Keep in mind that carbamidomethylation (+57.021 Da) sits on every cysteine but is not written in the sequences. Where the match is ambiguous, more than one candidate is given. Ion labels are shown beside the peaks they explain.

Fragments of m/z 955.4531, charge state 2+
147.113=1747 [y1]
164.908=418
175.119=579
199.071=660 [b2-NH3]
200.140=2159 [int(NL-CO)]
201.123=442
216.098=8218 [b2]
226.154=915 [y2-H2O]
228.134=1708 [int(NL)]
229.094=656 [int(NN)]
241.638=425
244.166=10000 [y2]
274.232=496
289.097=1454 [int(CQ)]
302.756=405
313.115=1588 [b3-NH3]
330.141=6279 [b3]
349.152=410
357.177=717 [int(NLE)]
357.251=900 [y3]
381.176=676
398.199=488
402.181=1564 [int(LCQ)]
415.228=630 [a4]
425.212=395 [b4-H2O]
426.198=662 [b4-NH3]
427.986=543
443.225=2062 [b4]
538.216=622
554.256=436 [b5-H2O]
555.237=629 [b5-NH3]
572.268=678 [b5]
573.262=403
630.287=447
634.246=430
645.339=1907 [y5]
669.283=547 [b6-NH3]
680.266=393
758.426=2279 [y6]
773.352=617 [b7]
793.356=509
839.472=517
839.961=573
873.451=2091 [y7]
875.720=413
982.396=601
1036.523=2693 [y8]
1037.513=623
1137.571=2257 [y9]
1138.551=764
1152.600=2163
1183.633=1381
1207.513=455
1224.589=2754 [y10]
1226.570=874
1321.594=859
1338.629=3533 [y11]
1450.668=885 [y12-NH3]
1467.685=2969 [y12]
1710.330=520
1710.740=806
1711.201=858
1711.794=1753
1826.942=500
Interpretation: TNNLENSTYDLCQIPK 99%
Mass error: +1.5 ppm
Bond coverage: 13 of 15
From protein: Coatomer subunit alpha (alphaCOP, O77285)

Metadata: Sample origin: Drosophila melanogaster. The digesting enzyme was trypsin. Instrument and fragmentation method: Q Exactive HF, HCD.